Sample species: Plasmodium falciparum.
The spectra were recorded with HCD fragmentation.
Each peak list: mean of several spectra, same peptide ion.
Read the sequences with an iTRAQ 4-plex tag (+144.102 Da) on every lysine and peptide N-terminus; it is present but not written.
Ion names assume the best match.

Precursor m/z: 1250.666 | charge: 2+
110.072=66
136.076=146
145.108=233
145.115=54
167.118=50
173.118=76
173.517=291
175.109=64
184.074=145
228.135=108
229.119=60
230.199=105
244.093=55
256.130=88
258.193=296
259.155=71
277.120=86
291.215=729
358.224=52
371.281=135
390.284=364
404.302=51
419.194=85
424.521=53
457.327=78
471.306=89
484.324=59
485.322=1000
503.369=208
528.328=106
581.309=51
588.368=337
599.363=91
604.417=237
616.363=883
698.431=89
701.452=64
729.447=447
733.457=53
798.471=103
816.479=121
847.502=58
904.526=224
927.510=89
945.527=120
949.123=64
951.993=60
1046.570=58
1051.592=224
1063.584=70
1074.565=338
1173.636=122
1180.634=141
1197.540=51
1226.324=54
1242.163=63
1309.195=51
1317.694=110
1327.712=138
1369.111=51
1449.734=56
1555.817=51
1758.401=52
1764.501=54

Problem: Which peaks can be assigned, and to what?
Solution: {"tag ion": 145.108, "internal LN": 228.135, "internal EV": 229.119, "a1": 230.199, "internal NE": 244.093, "b1": 258.193, "internal FE": 277.120, "y1": 291.215, "b2": 371.281, "y2": 390.284, "a3": 457.327, "b3": 485.322, "y3": 503.369, "a4": 588.368, "y4": 604.417, "b4": 616.363, "a5": 701.452, "b5": 729.447, "y5": 733.457, "b6-H2O": 798.471, "b6": 816.479, "y6": 847.502, "y7": 904.526, "b7-H2O": 927.510, "b7": 945.527, "a8": 1046.570, "y8": 1051.592, "b8": 1074.565, "b9": 1173.636, "y9": 1180.634, "precursor-NH3(2+)": 1242.163, "y10": 1327.712, "b11": 1449.734, "y12": 1555.817}

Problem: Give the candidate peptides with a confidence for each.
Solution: LLNMLSEEVFEFGNETLVK - 99%